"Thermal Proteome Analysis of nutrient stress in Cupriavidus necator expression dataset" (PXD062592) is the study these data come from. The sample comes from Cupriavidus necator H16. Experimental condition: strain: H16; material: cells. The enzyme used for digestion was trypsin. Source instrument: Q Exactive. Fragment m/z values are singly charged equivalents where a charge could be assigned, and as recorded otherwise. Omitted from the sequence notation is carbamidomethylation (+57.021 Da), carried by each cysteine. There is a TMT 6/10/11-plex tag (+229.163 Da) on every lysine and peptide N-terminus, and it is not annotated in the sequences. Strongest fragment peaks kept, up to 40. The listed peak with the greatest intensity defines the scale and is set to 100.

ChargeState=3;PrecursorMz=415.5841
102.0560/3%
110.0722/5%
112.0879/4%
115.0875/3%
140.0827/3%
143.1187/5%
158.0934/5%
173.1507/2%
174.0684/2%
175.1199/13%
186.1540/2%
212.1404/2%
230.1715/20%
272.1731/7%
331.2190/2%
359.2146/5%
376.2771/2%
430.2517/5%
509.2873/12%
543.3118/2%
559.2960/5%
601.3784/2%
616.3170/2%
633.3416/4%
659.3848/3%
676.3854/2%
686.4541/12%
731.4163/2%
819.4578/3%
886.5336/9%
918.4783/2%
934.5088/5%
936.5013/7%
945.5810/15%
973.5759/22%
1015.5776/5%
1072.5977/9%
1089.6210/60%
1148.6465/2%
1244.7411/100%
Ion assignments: 102.0560 [Imm-E] | 112.0879 [Imm-R-NH3] | 158.0934 [y1-NH3] | 175.1199 [y1] | 230.1715 [whole tag] | 272.1731 [y2] | 331.2190 [a1] | 359.2146 [b1] | 430.2517 [b2] | 559.2960 [b3] | 616.3170 [b4] | 686.4541 [y4] | 886.5336 [y6] | 945.5810 [a5] | 973.5759 [b5] | 1244.7411 [parent]
Best match: EAEGKPR
Estimated confidence: 99%
Monoisotopic mass: 1243.7290 Da; Precursor mass error: +1.2 ppm; Bonds covered: 6 of 6; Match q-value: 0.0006